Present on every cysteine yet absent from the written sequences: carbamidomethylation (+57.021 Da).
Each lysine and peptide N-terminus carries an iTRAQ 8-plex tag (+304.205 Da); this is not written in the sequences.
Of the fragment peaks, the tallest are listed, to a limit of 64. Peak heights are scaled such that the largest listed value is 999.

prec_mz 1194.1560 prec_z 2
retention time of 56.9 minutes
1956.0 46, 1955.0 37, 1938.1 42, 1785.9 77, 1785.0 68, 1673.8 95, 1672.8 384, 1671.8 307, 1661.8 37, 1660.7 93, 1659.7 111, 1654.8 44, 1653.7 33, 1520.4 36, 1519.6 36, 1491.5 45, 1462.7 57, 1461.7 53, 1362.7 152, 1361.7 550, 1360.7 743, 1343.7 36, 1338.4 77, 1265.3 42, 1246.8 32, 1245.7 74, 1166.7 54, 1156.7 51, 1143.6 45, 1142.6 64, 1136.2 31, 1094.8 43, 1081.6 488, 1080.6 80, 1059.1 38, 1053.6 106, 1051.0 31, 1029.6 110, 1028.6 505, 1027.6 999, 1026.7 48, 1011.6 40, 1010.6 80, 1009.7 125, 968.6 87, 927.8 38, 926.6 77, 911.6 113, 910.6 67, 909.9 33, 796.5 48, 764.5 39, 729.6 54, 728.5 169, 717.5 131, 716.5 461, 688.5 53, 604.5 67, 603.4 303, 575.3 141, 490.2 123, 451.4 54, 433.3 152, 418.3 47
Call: QGLLPLTFADPSDYNK
How sure: 99%
Not ruled out: nothing close
Mods: only the fixed ones
Calculated monoisotopic mass: 2386.2994 Da
Precursor mass error: -0.8 ppm
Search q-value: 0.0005
Protein match: Aconitate hydratase, mitochondrial (Aco2, Q9ER34)
Precursor neutral mass: 2386.297 Da
Ion assignments:
ion	m/z
y6 or b7	1027.6
y9	1360.7
y9 isotope	1361.7
b4	716.5
y12 isotope	1672.8
y12	1671.8
b3	603.4
y3	728.5
b1	433.3
a3	575.3
b4 isotope	717.5
b7-H2O	1009.7
b2	490.2
b13	1659.7
b13 isotope	1660.7
y13 isotope	1785.9
b6	926.6
b9	1245.7
y13	1785.0
b3 isotope	604.5
y7	1142.6
y10 isotope	1462.7
y3 isotope	729.6
y1	451.4
a4	688.5
y10	1461.7
b8-H2O	1156.7
b5-NH3	796.5
y15 isotope	1956.0
y7 isotope	1143.6
y12-NH3	1654.8
y15-NH3	1938.1
y15	1955.0
b9 isotope	1246.8

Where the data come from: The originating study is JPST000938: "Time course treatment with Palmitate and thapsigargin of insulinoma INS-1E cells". The sample material stems from Rattus rattus. Experimental condition: material: INS-1E insulinoma cells; strain: INS-1E. Proteins were subjected to digestion with trypsin. Setup: LTQ Orbitrap Velos, CID. Fragment m/z values are accurate only to about 0.5.